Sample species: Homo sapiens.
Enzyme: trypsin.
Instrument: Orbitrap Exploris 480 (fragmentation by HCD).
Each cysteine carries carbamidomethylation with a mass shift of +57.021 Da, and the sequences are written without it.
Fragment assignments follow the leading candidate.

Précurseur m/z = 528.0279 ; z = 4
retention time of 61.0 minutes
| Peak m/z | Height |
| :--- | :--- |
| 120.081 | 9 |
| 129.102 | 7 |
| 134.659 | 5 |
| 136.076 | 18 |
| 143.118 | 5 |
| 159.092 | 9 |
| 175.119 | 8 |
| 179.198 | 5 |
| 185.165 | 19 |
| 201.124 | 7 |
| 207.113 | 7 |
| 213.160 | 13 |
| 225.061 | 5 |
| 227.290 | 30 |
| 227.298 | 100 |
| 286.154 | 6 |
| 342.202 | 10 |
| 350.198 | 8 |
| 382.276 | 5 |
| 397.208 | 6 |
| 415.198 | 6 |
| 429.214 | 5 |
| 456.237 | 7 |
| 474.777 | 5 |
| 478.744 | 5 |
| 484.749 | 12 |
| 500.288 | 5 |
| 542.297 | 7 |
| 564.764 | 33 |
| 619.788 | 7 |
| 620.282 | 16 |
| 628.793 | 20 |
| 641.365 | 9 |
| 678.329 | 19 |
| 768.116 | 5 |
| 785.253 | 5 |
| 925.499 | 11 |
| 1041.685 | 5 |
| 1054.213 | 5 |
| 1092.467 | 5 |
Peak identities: y(1) = 175.119; y(6)++ = 350.198; y(8)++ = 456.237; y(9)++ = 484.749; y(10)++ = 564.764; y(11)++ = 628.793; y(12)++ = 678.329; b(2) = 213.160; b(3) = 342.202; b(5) = 641.365; y(11)-H2O++ = 619.788; y(11)-NH3++ = 620.282; a(2) = 185.165; int(VEW) = 415.198; int(EWI) = 429.214; int(EWII) = 542.297; imm W = 159.092
Best hit: LVEWIIVQCGPDVGRPDR
Posterior probability: 99%
Also possible: n/a
Mods: only the fixed ones
Formula: C93H149N27O27S
Organism: Homo sapiens